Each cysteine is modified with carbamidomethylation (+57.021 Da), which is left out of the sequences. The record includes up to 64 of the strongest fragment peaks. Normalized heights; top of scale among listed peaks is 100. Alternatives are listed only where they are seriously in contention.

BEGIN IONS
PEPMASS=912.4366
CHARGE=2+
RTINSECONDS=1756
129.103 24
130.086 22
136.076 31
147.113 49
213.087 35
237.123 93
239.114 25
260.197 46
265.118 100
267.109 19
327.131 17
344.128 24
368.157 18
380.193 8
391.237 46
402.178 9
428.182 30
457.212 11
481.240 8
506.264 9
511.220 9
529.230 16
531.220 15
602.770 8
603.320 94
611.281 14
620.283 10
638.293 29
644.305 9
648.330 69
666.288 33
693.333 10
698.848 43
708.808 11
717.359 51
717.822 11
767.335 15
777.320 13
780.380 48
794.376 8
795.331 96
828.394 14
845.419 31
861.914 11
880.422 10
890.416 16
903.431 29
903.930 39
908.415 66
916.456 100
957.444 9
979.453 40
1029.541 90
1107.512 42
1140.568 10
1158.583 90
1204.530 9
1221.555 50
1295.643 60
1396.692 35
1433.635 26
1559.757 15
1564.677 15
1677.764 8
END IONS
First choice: TYYTHEIAQNPDMLK, probability 99%
Modifications: none
Elemental formula: C81H122N20O26S
Theoretical neutral mass: 1822.8560 Da
Precursor error: +1.5 ppm
Intensity explained: 96%
Bonds covered: 14 of 14
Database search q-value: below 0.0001
Neutral mass: 1822.859 Da
Residues the ladder does not order: none
Assigned peaks:
y1-H2O 129.103
y1-NH3 130.086
immonium Y 136.076
y1 147.113
PD internal 213.087
a2 237.123
TH internal 239.114
y2 260.197
b2 265.118
HE internal 267.109
YY internal 327.131
PDM internal 344.128
THE internal 368.157
HEI internal 380.193
y3 391.237
YTH internal 402.178
b3 428.182
PDML internal 457.212
THEI internal 481.240
y4 506.264
b4-H2O 511.220
b4 529.230
YTHE internal 531.220
b10-NH3(2+) 602.770
y5 603.320
b10(2+) 611.281
a5 638.293
y11(2+) 648.330
b5 666.288
y12(2+) 698.848
b12-NH3(2+) 708.808
y6 717.359
a6 767.335
b6-H2O 777.320
y13(2+) 780.380
b6 795.331
y7-NH3 828.394
y7 845.419
y14(2+) 861.914
a7 880.422
p-H2O(2+) 903.431
p-NH3(2+) 903.930
b7 908.415
y8 916.456
b8 979.453
y9 1029.541
b9 1107.512
y10-H2O 1140.568
y10 1158.583
b10-NH3 1204.530
b10 1221.555
y11 1295.643
y12 1396.692
b12 1433.635
y13 1559.757
b13 1564.677
b14 1677.764

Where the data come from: This sample is of Photorhabdus laumondii origin. Cleavage enzyme: trypsin. Mass spectrometer used: Q Exactive.